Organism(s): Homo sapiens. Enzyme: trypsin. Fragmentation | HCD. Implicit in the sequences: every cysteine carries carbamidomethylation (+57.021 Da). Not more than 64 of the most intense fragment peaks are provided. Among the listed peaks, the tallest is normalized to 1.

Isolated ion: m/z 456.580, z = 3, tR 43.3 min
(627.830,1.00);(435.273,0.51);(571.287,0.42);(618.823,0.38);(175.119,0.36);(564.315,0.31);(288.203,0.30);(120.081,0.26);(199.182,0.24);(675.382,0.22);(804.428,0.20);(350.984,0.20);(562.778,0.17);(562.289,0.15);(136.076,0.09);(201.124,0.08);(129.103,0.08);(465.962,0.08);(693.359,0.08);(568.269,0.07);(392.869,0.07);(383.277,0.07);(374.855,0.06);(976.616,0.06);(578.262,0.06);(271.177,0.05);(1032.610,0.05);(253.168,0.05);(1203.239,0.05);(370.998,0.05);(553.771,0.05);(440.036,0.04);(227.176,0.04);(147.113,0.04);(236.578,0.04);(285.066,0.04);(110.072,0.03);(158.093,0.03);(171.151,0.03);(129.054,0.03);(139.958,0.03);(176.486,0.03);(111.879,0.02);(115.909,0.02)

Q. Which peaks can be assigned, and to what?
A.
175.119 → y1 +R
288.203 → y2 +L
435.273 → y3 +F
564.315 → y4 +E
693.359 → y5 +E
571.287 → y8²⁺ +RYE
627.830 → y9²⁺ +L
227.176 → b2 +LL
383.277 → b3 +R
675.382 → b5 +YE
804.428 → b6 +E
158.093 → y1-NH3
271.177 → y2-NH3
562.778 → y8-NH3²⁺
618.823 → y9-H2O²⁺
199.182 → a2
578.262 → int. RYEE
120.081 → F immonium
136.076 → Y immonium

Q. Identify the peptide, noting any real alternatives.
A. LLRYEEEFLR [probable]